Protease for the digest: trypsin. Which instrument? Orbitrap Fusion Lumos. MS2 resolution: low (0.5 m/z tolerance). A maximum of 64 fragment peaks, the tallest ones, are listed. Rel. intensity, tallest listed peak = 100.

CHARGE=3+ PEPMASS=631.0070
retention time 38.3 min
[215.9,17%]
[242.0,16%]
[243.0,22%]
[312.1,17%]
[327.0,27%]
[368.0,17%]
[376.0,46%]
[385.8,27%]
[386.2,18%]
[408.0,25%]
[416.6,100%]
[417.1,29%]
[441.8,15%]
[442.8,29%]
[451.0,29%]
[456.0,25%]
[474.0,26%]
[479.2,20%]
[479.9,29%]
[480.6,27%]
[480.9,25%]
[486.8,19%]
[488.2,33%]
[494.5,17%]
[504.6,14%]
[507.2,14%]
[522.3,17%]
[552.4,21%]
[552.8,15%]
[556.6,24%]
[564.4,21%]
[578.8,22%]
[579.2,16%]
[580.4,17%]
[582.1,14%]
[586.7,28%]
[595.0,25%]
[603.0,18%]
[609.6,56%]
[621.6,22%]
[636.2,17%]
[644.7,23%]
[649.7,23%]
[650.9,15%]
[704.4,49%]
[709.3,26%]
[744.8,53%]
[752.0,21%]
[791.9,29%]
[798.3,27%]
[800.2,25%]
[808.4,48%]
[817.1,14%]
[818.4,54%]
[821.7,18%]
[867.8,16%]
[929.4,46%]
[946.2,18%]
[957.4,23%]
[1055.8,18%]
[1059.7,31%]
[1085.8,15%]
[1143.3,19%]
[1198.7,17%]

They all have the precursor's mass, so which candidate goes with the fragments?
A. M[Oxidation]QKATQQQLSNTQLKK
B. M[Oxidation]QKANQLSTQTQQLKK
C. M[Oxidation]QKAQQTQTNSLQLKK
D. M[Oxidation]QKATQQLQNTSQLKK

(D)

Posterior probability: 99%
Explained peaks:
m/z 376.0: a_3
m/z 386.2: b_3-H2O
m/z 416.6: b_7^2+
m/z 474.0: y_8^2+
m/z 644.7: b_11^2+
m/z 704.4: y_6 or b_6
m/z 709.3: y_12^2+
m/z 744.8: y_13^2+
m/z 808.4: y_14^2+
m/z 818.4: y_7
m/z 1059.7: y_9